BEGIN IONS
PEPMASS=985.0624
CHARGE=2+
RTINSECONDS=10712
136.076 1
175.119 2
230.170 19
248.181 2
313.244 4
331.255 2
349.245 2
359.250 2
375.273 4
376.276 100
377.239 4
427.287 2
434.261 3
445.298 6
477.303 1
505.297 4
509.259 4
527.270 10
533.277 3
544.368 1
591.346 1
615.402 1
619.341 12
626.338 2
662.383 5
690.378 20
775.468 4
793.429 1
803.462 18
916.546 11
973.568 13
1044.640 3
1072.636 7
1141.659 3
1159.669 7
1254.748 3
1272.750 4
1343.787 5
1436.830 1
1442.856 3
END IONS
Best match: (tmt)-FGANAILGVSLAVC(triox)K(tmt)
Match probability: 90%
Could also be: n/a
PTMs: a TMT 6/10/11-plex tag on the N-terminus, trioxidation on C14 and a TMT 6/10/11-plex tag on K15
Formula: C82[13C]8H151N19[15N]2O25S
Calculated monoisotopic mass: 1968.1120 Da
Explained intensity: 90%
Bond coverage: 14 of 14
Neutral mass: 1968.110 Da
Residues whose order the peaks leave open: none
Assignments: y1 at 376.276, b5 at 690.378, cleaved tag at 230.170, b6 at 803.462, b8 at 973.568, b4 at 619.341, b7 at 916.546, y2 at 527.270, b9 at 1072.636, b10 at 1159.669, b12 at 1343.787, a5 at 662.383, a6 at 775.468, b11 at 1272.750, b3 at 505.297, y2-H2O at 509.259, b1 at 377.239, b13 at 1442.856, b11-H2O at 1254.748, a9 at 1044.640, b10-H2O at 1141.659, b2 at 434.261, y1-NH3 at 359.250, y3 at 626.338, a1 at 349.245, a3 at 477.303, y5-NH3 at 793.429, a4 at 591.346

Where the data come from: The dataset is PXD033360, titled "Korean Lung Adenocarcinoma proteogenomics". Source organism: Homo sapiens. The sample: material: lung tissue; clinical group: never-smoker lung adenocarcinoma without EGFR or ALK alteration; extract: tryptic peptides, high-pH reversed-phase fraction, global proteome; fraction: 2. Enzymatic digestion was performed using trypsin. Fragment spectra were generated by HCD and measured on Q Exactive.